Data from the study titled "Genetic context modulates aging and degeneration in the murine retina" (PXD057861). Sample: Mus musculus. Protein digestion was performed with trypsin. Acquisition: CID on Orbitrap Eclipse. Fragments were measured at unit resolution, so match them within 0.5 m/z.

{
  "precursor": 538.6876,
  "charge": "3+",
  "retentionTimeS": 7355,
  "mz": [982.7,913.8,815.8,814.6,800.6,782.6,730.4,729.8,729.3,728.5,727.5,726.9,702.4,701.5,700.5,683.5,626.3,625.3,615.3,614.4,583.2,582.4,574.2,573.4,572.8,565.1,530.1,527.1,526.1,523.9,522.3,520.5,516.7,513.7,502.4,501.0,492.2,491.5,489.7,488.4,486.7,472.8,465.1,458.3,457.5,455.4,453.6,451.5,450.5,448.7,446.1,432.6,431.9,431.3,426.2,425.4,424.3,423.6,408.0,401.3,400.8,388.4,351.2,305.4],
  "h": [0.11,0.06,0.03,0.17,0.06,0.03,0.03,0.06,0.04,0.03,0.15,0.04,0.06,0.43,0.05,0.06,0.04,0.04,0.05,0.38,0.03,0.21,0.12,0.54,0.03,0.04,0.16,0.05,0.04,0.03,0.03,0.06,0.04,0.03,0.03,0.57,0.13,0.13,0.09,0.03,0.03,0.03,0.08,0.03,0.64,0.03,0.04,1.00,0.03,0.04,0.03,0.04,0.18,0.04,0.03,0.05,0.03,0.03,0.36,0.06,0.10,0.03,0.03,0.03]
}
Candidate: (tmtpro)-ILGIIVSYK(tmtpro) (leaning); else (tmtpro)-LLGILVSYK(tmtpro) (doubtful)
I/L variants: identical fragment masses.
Fragment annotation, taking the likeliest candidate:
y(4)++	400.8
b(5)++	408.0
y(1)	451.5
y(5)++ or b(6)++	457.5
b(7)-H2O++	492.2
b(7)++	501.0
b(8)-H2O++	573.4
b(8)++	582.4
y(2)	614.4
y(2) M+1	615.3
y(3)	701.5
y(3) M+1	702.4
y(4)	800.6
b(5)	814.6
b(5) M+1	815.8
b(7)-H2O	982.7